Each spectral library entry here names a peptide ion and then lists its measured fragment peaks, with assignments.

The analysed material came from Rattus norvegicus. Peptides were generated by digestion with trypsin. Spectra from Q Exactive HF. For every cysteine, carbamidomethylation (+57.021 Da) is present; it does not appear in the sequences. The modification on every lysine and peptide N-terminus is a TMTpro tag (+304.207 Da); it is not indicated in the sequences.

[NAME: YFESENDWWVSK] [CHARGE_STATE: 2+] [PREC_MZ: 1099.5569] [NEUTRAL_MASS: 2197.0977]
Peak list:
(2198.104 999) (p)
(2180.085 131)
(2101.032 377)
(2083.025 26)
(2057.003 24)
(2041.987 201)
(2037.974 254)
(2023.972 73)
(2019.963 25)
(2003.980 75)
(1965.941 21)
(1907.925 20)
(1894.898 20)
(1835.888 255)
(1817.875 40)
(1747.796 38) (b11)
(1738.835 23)
(1731.835 42)
(1730.817 23)
(1681.818 23)
(1660.763 156) (b10)
(1583.768 43) (y10)
(1561.692 210) (b9)
(1533.699 144) (a9)
(1516.690 28)
(1454.725 78) (y9)
(1432.629 41)
(1388.652 34)
(1375.613 364) (b8)
(1367.692 34) (y8)
(1358.592 28) (b8-NH3)
(1355.660 18)
(1347.618 141) (a8)
(1330.620 38)
(1254.613 19)
(1238.651 76) (y7)
(1189.535 813) (b7)
(1183.574 22)
(1171.515 50) (b7-H2O)
(1153.605 34)
(1124.609 72) (y6)
(1082.537 19)
(1074.507 115) (b6)
(1071.574 26)
(1069.532 28)
(1046.510 21) (a6)
(1029.400 19)
(1009.580 287) (y5)
(978.573 39)
(960.464 172) (b5)
(956.448 30)
(942.458 27) (b5-H2O)
(932.471 47) (a5)
(879.496 19)
(871.594 21)
(851.456 26)
(849.444 24)
(833.504 19)
(831.422 123) (b4)
(823.500 339) (y4)
(758.512 38)
(744.390 279) (b3)
(716.392 39) (a3)
(645.426 33)
(637.421 373) (y3)
(615.347 160) (b2)
(587.351 46) (a2)
(538.352 595) (y2)
(520.345 32) (y2-H2O)
(468.278 341) (b1)
(451.320 287) (y1)
(446.152 22) (SEND internal)
(440.283 142) (a1)
(418.299 28)
(388.289 57)
(376.117 33)
(363.203 61)
(348.257 40)
(323.225 91)
(305.215 207) (whole tag)
(305.080 38)
(274.092 19)
(266.150 39)
(233.180 122)
(232.177 45)
(230.170 155)
(217.082 29) (ES internal)
(204.087 60)
(195.113 35)
(190.053 33)
(186.076 32)
(183.149 19)
(179.170 37)
(175.119 32)
(168.066 38)
(159.092 128) (Imm-W)
(138.055 98)
(136.076 33) (Imm-Y)
(120.081 33) (Imm-F)
(110.071 40)
Confidence: 99%